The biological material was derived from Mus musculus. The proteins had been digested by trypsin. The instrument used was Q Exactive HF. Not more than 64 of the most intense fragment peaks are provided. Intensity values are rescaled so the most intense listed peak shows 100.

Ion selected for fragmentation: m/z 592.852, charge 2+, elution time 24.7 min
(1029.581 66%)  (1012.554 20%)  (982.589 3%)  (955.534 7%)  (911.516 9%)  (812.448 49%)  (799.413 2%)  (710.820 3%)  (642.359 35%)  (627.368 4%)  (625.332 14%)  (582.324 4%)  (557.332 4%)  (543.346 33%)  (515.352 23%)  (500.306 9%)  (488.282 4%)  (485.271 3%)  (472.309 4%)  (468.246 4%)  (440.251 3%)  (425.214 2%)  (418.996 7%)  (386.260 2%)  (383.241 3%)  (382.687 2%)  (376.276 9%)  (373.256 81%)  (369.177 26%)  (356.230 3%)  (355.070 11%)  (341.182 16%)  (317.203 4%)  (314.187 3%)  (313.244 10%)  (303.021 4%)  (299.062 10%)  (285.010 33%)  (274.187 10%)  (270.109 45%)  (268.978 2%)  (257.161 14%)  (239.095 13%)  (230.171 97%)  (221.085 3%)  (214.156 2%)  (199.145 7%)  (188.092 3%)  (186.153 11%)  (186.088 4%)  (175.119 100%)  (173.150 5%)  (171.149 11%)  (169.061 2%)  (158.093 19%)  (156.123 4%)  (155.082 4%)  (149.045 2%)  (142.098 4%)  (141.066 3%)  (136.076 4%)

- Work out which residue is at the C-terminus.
  Arginine, R.

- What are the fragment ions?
  175.12 -> y1, 274.19 -> y2, 373.26 -> y3, 488.28 -> y4, 642.36 -> y6, 557.33 -> y8^2, 186.09 -> b2, 543.35 -> b3, 812.45 -> b6, 911.52 -> b7, 257.16 -> y2-17, 356.23 -> y3-17, 625.33 -> y6-17, 982.59 -> y7-17, 169.06 -> b2-17, 158.09 -> a2, 515.35 -> a3, 155.08 -> PG internal, 171.15 -> VV-28 internal, 199.15 -> VV internal, 270.11 -> PGD internal, 369.18 -> PGDV internal, 468.25 -> PGDVV internal, 472.31 -> NK[+229.1629] internal, 627.37 -> K[+229.1629]PGD internal, 230.17 -> intact tag

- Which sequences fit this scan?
  ANK[+229.1629]PGDVVR, 99%

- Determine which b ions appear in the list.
  b2, b3, b6 and b7.